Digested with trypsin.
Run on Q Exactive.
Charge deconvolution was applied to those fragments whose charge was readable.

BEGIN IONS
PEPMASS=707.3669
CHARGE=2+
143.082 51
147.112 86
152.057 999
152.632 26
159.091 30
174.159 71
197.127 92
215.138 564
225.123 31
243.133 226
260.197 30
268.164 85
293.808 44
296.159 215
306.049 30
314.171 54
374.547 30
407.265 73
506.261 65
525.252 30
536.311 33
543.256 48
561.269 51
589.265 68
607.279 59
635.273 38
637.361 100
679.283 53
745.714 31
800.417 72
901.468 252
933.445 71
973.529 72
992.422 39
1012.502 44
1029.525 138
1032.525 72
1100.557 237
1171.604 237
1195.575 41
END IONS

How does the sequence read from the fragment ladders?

The neutral mass calculated from the precursor m/z 707.3669 and charge 2+ is 1412.719 Da.

Start at 19.018 (water plus a proton) and follow the y series from the C-terminus:
y1 147.112: +128.094 = K
y2 260.197: +113.085 = L/I
y3 407.265: +147.068 = F
y4 536.311: +129.046 = E
y5 637.361: +101.050 = T
y6 800.417: +163.056 = Y
y7 901.468: +101.051 = T
y8 1029.525: +128.057 = Q
y9 1100.557: +71.032 = A
y10 1171.604: +71.047 = A
Between the last y ion and the whole peptide (MH+): 242.12 = possibly E + L/I, or K + N (order not shown)

b ladder, read from the N-terminal end, beginning with a proton (1.007):
b2 243.133: +242.126 = possibly E + L/I, or K + N (order not shown)
b3 314.171: +71.038 = A

Putting the steps together: (242.126 Da)AAQTYTEFLK. This is not a full sequence. L = Leu or Ile.

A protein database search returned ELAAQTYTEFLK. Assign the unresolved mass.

EL weighs 242.127, for the gap of 242.126.
Whole peptide: calculated 1412.719 Da, measured 1412.719.

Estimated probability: 0.99
What each peak is: internal AA at 143.082, y1 at 147.112, a2 at 215.138, b2-H2O at 225.123, b2 at 243.133, y2 at 260.197, b3-H2O at 296.159, b3 at 314.171, y3 at 407.265, y8-H2O++ at 506.261, y4 at 536.311, y5 at 637.361, y6 at 800.417, y7 at 901.468, y8-NH3 at 1012.502, y8 at 1029.525, y9 at 1100.557, y10 at 1171.604